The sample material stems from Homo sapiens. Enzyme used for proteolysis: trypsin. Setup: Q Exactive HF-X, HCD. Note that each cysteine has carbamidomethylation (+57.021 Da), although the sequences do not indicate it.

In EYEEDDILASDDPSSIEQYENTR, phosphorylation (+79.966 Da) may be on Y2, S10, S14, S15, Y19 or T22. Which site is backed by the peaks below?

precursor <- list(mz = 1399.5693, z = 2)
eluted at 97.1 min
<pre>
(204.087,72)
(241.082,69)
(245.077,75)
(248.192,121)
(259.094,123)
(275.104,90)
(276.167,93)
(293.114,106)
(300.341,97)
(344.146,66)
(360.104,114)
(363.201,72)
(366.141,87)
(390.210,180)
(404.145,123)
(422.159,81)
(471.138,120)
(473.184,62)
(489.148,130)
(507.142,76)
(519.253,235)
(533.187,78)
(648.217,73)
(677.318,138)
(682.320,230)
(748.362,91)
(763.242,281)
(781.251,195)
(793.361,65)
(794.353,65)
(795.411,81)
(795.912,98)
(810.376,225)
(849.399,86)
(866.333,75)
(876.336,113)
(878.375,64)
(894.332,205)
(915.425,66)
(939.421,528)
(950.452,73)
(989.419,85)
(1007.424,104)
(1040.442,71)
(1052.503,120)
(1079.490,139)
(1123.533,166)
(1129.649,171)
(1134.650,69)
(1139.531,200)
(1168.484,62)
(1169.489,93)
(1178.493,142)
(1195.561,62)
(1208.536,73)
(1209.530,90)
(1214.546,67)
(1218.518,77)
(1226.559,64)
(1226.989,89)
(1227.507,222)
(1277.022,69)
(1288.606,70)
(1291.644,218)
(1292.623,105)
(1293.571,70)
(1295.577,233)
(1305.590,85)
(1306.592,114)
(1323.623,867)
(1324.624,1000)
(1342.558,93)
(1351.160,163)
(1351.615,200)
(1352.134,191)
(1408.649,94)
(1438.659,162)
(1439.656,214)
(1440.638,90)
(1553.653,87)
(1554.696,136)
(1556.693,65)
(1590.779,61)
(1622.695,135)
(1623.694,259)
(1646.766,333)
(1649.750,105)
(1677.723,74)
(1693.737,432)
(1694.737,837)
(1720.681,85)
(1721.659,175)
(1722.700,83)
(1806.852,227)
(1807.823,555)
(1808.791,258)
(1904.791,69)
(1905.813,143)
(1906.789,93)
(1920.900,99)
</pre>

A fit to y11 at 1323.623, y12 at 1438.659 and y13 at 1553.653 is obtained with S10 and not with S14. Putting the modification on S10 matches y9 at 1139.531, y11 at 1323.623 and y12 at 1438.659; putting it on S15 does not. When tested against b2 at 293.114, b6 at 781.251 and b7 at 894.332, the placement at S10 holds and the placement at Y2 does not. site: S10 | peptide: EYEEDDILAS(ph)DDPSSIEQYENTR.

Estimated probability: 99%
Fragment ions:
mz,ion
275.10,b2-H2O
276.17,y2
293.11,b2
344.15,internal-DDI
360.10,internal-EDD
390.21,y3
404.15,b3-H2O
422.16,b3
489.15,internal-EEDD
519.25,y4
533.19,b4-H2O
648.22,b5-H2O
682.32,y5
763.24,b6-H2O
781.25,b6
793.36,y6-NH3
810.38,y6
876.34,b7-H2O
894.33,b7
939.42,y7
989.42,b8-H2O
1007.42,b8
1052.50,y8
1139.53,y9
1209.53,y10-NH3
1226.56,y10
1306.59,y11-NH3
1323.62,y11
1324.62,y11+i
1438.66,y12
1439.66,y12+i
1553.65,y13
1622.70,y14-H3PO4
1623.69,y14-H3PO4+i
1693.74,y15-H3PO4
1694.74,y15-H3PO4+i
1720.68,y14
1904.79,y16